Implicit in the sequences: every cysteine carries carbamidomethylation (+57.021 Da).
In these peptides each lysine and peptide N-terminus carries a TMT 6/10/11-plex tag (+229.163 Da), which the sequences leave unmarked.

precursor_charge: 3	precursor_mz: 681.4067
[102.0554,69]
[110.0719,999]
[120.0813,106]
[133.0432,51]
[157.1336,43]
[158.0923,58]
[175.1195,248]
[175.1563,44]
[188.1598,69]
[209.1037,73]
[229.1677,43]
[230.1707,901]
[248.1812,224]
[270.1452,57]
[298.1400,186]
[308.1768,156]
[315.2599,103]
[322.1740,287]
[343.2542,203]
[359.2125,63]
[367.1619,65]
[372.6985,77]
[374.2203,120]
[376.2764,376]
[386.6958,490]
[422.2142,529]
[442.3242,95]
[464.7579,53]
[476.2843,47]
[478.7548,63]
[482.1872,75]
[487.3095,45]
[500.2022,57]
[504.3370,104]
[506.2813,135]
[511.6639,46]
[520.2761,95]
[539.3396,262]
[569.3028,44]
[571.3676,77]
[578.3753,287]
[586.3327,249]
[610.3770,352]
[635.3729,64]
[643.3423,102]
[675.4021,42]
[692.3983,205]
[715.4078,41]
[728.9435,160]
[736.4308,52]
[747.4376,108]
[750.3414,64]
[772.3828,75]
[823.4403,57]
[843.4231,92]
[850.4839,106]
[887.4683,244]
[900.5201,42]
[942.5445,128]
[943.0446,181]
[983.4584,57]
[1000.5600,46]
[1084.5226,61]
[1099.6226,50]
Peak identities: {"230.17": "tag ion", "578.38": "y9²⁺", "586.33": "y6", "175.12": "y1", "887.47": "b7", "343.25": "b1", "728.94": "b10²⁺", "850.48": "y15²⁺", "315.26": "a1", "442.32": "b2", "571.37": "b3", "102.06": "E immonium", "158.09": "y1-NH3", "736.43": "y13²⁺", "1099.62": "b9", "1000.56": "b8", "569.30": "y6-NH3", "675.40": "precursor-H2O³⁺"}
Leading candidate: LVESGGDLVKPGGSLR
ID confidence: very high
Molecular formula: C84[13C]8H158N22[15N]2O27
Monoisotopic mass: 2041.1937 Da
Precursor mass error: +2.2 ppm
Intensity explained: 31%
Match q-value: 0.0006
Observed mass: 2041.198 Da
Peptide ends: one end was not made by the enzyme
Order taken from the database: S4-D7, P11-L15

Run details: Sample species: Felis catus. Sample conditions: material: serum. The proteins underwent trypsin digestion. MS instrument: Q Exactive.